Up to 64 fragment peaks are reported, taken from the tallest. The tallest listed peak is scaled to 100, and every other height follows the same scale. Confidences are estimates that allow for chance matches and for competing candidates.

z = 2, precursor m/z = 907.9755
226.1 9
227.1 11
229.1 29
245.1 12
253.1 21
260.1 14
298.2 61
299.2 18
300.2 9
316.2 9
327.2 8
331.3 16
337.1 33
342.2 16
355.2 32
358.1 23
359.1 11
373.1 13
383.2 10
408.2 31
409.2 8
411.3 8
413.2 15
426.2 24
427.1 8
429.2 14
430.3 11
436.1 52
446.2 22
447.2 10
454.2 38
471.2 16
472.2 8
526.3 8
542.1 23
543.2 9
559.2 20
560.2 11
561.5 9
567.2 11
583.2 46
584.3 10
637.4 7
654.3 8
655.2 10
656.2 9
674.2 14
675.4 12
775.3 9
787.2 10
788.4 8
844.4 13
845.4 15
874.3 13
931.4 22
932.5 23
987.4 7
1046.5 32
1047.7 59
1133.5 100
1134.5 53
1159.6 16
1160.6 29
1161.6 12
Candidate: (pyro)-QVGSVEVPQEAFMAVLK [confident, 99%]
Share of listed intensity explained: 37%
Bond coverage: 6 of 16
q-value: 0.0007
Order not fixed by the main ion series: Q1-S4, P8-F12, M13-V15, L16-K17
Assigned peaks:
226.1 9 unknown
227.1 11 unknown
229.1 29 unknown
245.1 12 unknown
253.1 21 unknown
260.1 14 y_2
298.2 61 unknown
299.2 18 unknown
300.2 9 unknown
316.2 9 unknown
327.2 8 a_4
331.3 16 unknown
337.1 33 b_4-H2O
342.2 16 y_3-NH3
355.2 32 b_4
358.1 23 unknown
359.1 11 unknown
373.1 13 unknown
383.2 10 unknown
408.2 31 unknown
409.2 8 unknown
411.3 8 unknown
413.2 15 y_4-NH3
426.2 24 a_5
427.1 8 unknown
429.2 14 unknown
430.3 11 unknown
436.1 52 b_5-H2O
446.2 22 unknown
447.2 10 unknown
454.2 38 b_5
471.2 16 unknown
472.2 8 unknown
526.3 8 unknown
542.1 23 unknown
543.2 9 unknown
559.2 20 unknown
560.2 11 unknown
561.5 9 y_5
567.2 11 unknown
583.2 46 b_6
584.3 10 b_6+i
637.4 7 unknown
654.3 8 a_7
655.2 10 unknown
656.2 9 unknown
674.2 14 unknown
675.4 12 unknown
775.3 9 unknown
787.2 10 unknown
788.4 8 unknown
844.4 13 unknown
845.4 15 unknown
874.3 13 unknown
931.4 22 unknown
932.5 23 unknown
987.4 7 unknown
1046.5 32 unknown
1047.7 59 unknown
1133.5 100 y_10
1134.5 53 y_10+i
1159.6 16 unknown
1160.6 29 unknown
1161.6 12 unknown

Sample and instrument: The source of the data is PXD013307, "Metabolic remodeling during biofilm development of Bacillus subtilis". Species sampled: Bacillus subtilis subsp. subtilis NCIB 3610 = ATCC 6051 = DSM 10. Conditions of this sample: strain: NCIB 3610; material: pellicle biofilm cells; time: 32 h. Protein cleavage by trypsin. Method used for fragmentation: HCD. The fragment scans are low resolution (about ±0.5 m/z).